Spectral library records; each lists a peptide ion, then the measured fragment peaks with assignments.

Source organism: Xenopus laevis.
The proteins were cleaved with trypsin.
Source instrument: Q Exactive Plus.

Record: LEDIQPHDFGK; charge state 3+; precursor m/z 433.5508
(98.985 36),
(101.071 51) (imm. Q),
(102.055 19) (imm. E),
(110.071 14) (imm. H),
(120.081 7) (imm. F),
(127.087 8),
(129.102 26) (y1-H2O),
(130.086 14) (y1-NH3),
(131.118 9),
(136.076 5),
(147.113 23) (y1),
(155.082 7),
(197.128 4),
(199.072 7),
(201.123 71) (internal-DI-CO),
(204.134 16) (y2),
(207.124 5) (internal-PH-CO),
(208.953 9),
(210.950 12),
(215.139 61) (a2),
(227.067 10) (internal-ED-H2O),
(227.102 8),
(229.118 16) (internal-DI),
(235.119 16) (internal-PH),
(242.149 11) (internal-IQ),
(243.133 18) (b2),
(245.077 36) (internal-ED),
(253.093 25) (internal-HD),
(294.181 14),
(312.155 14),
(325.163 24),
(340.150 12) (b3-H2O),
(350.145 23) (internal-PHD),
(350.674 8) (y6 2+),
(351.203 25) (y3),
(356.145 10),
(357.176 7) (internal-DIQ),
(358.159 10) (b3),
(393.151 5),
(405.214 7),
(405.698 12) (y7-H2O 2+),
(406.193 23) (y7-NH3 2+),
(411.162 9),
(428.156 6),
(454.204 7),
(461.177 9),
(464.189 10),
(466.229 28) (y4),
(469.218 5),
(482.199 39),
(497.214 9) (internal-PHDF),
(534.256 8),
(552.265 11),
(554.237 10) (internal-PHDFG),
(572.245 6),
(585.278 4) (y5-H2O),
(603.287 27) (y5),
(613.269 5),
(649.316 12),
(682.330 12) (y6-H2O),
(700.340 100) (y6),
(706.339 15),
(810.386 9) (y7-H2O),
(811.372 23) (y7-NH3)
ID confidence: very high

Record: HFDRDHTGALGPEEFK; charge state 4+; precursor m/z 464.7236
(129.066 5) (internal-GA),
(129.102 72) (y1-H2O),
(130.086 7) (y1-NH3),
(136.075 5),
(147.112 23) (y1),
(155.081 5) (internal-GP),
(159.091 18),
(173.128 5),
(175.118 10),
(183.148 6),
(199.106 8) (internal-PE-CO),
(221.128 6),
(227.102 21) (internal-PE),
(230.150 25),
(270.181 6),
(276.169 5) (y2-H2O),
(285.133 10) (b2),
(288.203 8),
(294.180 35) (y2),
(297.800 6),
(303.803 7) (b7 3+),
(323.144 5),
(325.160 31) (y5 2+),
(325.220 12),
(343.013 5),
(343.196 16) (internal-TGAL),
(343.233 31),
(353.673 6) (y6 2+),
(356.145 26) (internal-PEE),
(360.029 9),
(361.025 48),
(383.191 8),
(390.677 8),
(404.678 10) (b6 2+),
(405.212 22) (y3-H2O),
(431.085 31),
(433.188 6),
(446.194 7) (b7-H2O 2+),
(447.723 20),
(455.198 6) (b7 2+),
(461.698 32),
(474.708 50) (b8-H2O 2+),
(483.711 97) (b8 2+),
(496.229 18),
(496.724 6),
(505.231 62),
(510.225 9) (b9-H2O 2+),
(510.723 18),
(519.229 97) (b9 2+),
(534.254 19) (y4-H2O),
(552.263 34) (y4),
(553.259 6),
(561.772 6),
(585.370 100),
(604.283 10) (b11 2+),
(627.382 50),
(649.318 34) (y5),
(667.375 9),
(671.288 10) (b5),
(698.452 43),
(706.338 40) (y6),
(829.353 7)
ID confidence: very high

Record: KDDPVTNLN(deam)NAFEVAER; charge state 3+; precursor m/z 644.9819
(147.112 4),
(158.092 7) (y1-NH3),
(159.092 34),
(159.112 4),
(169.133 5),
(173.128 24) (internal-VT-CO),
(175.119 36) (y1),
(183.112 5) (internal-VT-H2O),
(186.087 3) (internal-NA),
(187.108 4),
(188.069 4),
(191.118 4),
(199.179 19),
(201.122 6) (internal-VT),
(216.097 19) (internal-TN),
(226.117 4) (b2-H2O),
(227.100 4) (b2-NH3),
(227.175 5),
(228.134 10) (internal-NL),
(229.118 5) (internal-LN(deam)),
(230.076 6) (internal-N(deam)N),
(244.128 6) (b2),
(249.122 13) (internal-FE-CO),
(277.117 17) (internal-FE),
(284.159 4),
(287.133 4) (y2-NH3),
(304.160 6) (y2),
(319.660 4) (b6-H2O 2+),
(341.146 3) (b3-H2O),
(350.858 16),
(358.172 6) (y3-NH3),
(359.153 22) (b3),
(375.199 36) (y3),
(376.197 3),
(427.178 5) (internal-DDPV),
(429.082 4),
(474.267 69) (y4),
(546.806 6),
(555.276 33) (b5),
(585.299 17) (y5-H2O),
(592.281 13) (b11 2+),
(603.307 99) (y5),
(638.315 6) (b6-H2O),
(640.322 6),
(656.324 13) (b6),
(750.377 100) (y6),
(753.337 18) (b7-NH3),
(754.355 6),
(770.367 24) (b7),
(794.429 7),
(821.415 32) (y7),
(825.414 4),
(883.444 5) (b8),
(935.459 21) (y8),
(989.045 4),
(998.481 21) (b9),
(1033.460 4) (y9-NH3),
(1050.485 22) (y9),
(1112.507 4) (b10),
(1167.535 6),
(1183.553 12) (b11)
ID confidence: very high